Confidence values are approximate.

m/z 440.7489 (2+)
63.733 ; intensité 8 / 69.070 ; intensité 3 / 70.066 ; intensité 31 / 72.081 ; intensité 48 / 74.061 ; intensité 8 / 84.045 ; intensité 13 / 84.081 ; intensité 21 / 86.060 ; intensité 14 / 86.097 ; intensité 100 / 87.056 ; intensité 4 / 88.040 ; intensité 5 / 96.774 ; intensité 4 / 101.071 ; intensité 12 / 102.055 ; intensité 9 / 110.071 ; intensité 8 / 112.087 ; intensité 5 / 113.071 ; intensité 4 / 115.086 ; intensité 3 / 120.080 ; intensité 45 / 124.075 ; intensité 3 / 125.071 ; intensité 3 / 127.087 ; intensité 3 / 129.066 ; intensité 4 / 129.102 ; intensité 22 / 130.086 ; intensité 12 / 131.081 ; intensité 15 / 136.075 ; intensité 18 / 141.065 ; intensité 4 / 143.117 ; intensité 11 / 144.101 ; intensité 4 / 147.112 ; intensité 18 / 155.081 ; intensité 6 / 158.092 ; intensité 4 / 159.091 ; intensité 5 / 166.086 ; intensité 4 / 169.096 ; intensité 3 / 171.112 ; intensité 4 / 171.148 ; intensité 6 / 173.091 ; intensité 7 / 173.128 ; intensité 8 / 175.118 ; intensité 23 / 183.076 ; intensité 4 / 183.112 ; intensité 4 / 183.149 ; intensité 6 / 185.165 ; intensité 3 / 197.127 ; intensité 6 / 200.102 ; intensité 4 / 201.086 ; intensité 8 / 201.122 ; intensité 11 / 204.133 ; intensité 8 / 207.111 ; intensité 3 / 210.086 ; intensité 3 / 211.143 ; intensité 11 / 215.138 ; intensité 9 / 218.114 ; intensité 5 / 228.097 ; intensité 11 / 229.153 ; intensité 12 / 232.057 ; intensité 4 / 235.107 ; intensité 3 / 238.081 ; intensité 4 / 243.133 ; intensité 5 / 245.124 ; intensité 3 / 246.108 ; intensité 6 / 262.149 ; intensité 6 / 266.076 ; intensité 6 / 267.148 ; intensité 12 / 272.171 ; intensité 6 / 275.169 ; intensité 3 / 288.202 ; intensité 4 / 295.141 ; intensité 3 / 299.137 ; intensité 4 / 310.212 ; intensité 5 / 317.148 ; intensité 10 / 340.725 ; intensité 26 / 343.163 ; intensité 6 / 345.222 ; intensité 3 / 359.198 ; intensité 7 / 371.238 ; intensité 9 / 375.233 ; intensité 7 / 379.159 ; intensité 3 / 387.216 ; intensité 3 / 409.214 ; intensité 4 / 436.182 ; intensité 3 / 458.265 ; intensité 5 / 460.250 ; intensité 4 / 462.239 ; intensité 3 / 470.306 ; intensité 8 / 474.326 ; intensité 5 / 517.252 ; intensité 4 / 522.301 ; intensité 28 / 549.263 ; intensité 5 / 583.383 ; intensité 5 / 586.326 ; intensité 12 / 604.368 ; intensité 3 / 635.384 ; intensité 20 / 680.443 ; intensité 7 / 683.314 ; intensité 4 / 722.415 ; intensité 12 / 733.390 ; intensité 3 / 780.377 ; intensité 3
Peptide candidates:
1. (cam)-TSIFLSR | fairly confident, 85%
2. anything else | doubtful, 15%
Mass error: +2.1 ppm
Bonds covered: 6 of 6
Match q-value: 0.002
Neutral mass: 879.483 Da
Order not shown by the fragments: none
Fragment assignments: L/I immonium at 86.097 | F immonium at 120.080 | y4 at 522.301 | y1 at 175.118 | y5 at 635.384 | a1 at 131.081 | y6 at 722.415 | b2-H2O at 228.097 | T immonium at 74.061 | y3 at 375.233 | y2 at 262.149 | b2 at 246.108 | R-NH3 immonium at 112.087 | a2 at 218.114 | y1-NH3 at 158.092 | y2-NH3 at 245.124

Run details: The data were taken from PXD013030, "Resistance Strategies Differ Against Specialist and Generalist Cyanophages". Sample conditions: organism: Synechococcus; treatment: cyanophage infection. Peptides were generated by digestion with trypsin. The fragmentation method was HCD, and the measurements were made on Q Exactive.